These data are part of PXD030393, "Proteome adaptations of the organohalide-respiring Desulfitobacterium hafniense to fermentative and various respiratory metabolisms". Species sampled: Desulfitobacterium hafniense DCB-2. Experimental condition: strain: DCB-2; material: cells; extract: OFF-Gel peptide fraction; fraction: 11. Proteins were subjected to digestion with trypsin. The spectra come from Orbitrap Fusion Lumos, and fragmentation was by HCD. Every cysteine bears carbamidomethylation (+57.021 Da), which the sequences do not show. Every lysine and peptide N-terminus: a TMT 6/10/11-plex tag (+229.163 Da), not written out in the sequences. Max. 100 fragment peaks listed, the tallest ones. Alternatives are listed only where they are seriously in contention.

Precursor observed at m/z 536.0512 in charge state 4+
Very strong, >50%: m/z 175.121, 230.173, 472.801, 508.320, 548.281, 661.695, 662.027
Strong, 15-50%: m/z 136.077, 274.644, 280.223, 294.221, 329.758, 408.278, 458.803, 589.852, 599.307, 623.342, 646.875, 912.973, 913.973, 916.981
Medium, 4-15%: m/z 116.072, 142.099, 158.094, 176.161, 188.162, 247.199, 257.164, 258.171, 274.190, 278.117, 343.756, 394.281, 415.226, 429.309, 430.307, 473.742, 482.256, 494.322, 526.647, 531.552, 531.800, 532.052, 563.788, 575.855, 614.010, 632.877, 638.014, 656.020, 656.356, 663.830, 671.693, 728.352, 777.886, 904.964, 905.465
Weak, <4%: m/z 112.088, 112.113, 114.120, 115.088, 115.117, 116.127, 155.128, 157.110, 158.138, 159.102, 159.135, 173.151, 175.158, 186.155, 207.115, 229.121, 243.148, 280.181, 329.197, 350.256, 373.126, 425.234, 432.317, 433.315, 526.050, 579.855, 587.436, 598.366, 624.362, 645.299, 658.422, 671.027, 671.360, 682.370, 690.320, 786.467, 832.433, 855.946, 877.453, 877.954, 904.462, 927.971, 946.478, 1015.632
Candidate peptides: not identified
Measured neutral mass: 2140.176 Da